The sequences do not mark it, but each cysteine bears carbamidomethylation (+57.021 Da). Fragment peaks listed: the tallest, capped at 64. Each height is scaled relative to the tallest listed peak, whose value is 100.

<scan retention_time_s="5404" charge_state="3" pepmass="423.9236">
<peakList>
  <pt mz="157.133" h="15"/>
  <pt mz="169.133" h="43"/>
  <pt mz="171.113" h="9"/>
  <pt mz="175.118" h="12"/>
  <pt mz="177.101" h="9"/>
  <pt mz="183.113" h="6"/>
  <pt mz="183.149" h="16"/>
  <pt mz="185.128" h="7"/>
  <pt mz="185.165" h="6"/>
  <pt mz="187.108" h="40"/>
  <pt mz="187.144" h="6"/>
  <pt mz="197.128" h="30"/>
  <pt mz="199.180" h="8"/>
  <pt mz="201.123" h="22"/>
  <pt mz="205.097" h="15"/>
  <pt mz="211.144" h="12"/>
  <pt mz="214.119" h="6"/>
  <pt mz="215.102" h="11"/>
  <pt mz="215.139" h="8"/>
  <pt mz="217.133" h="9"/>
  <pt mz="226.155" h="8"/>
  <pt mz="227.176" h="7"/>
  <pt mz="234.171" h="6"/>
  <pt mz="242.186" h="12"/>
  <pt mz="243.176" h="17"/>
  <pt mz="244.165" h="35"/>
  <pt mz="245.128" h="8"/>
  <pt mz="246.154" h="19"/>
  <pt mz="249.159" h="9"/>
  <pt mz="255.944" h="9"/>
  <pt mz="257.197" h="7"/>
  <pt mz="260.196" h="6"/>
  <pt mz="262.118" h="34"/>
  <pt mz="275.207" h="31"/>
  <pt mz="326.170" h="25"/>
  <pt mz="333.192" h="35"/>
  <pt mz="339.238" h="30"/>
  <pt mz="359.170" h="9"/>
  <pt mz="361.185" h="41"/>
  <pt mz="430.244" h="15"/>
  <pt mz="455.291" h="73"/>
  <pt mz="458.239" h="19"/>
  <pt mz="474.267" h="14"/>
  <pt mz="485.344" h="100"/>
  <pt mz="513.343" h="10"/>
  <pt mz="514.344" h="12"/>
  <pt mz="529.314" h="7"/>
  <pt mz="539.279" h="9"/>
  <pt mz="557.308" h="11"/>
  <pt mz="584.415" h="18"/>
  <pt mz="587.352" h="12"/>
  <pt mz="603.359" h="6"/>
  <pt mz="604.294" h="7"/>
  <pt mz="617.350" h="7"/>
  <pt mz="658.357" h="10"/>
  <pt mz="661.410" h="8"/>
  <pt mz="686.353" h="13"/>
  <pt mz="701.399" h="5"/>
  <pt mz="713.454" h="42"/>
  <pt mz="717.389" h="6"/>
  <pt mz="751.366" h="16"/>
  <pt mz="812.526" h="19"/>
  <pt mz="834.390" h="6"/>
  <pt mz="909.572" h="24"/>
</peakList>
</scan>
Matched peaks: 275.207 -> y2 +KK | 485.344 -> y4 +PL | 243.176 -> y4(2+) | 584.415 -> y5 +V | 713.454 -> y6 +E | 812.526 -> y7 +V | 909.572 -> y8 +P | 455.291 -> y8(2+) | 205.097 -> b2 +FG | 262.118 -> b3 +G | 361.185 -> b4 +V | 458.239 -> b5 +P | 557.308 -> b6 +V | 686.353 -> b7 +E | 257.197 -> y2-18 | 177.101 -> a2 | 333.192 -> a4 | 430.244 -> a5 | 529.314 -> a6 | 658.357 -> a7 | 169.133 -> internal VP-28 | 183.149 -> internal PL-28 | 197.128 -> internal VP | 211.144 -> internal PL | 214.119 -> internal GGV | 242.186 -> internal LK | 326.170 -> internal PVE | 339.238 -> internal PLK
First choice: FGGVPVEVPLKK
Chance of being right: 0.99
Chemical formula: C61H100N14O15 | Precursor mass error: -0.2 ppm | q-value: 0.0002 | Protein match: Probable aspartate/prephenate aminotransferase (aspC, O67781) | Species: Aquifex aeolicus | Neutral mass: 1268.749 Da | Order not shown by the fragments: F1-G2, P9-L10

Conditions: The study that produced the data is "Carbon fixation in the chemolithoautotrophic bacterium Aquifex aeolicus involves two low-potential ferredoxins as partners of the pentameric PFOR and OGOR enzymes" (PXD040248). Sample from Aquifex aeolicus. Sample conditions: strain: VF5; material: cells; medium: SME mineral medium with thiosulfate under H2/CO2; time: late exponential phase; extract: total protein extract (5% SDS), S-Trap digestion. Protease for the digest: trypsin. Acquisition: HCD on Q Exactive.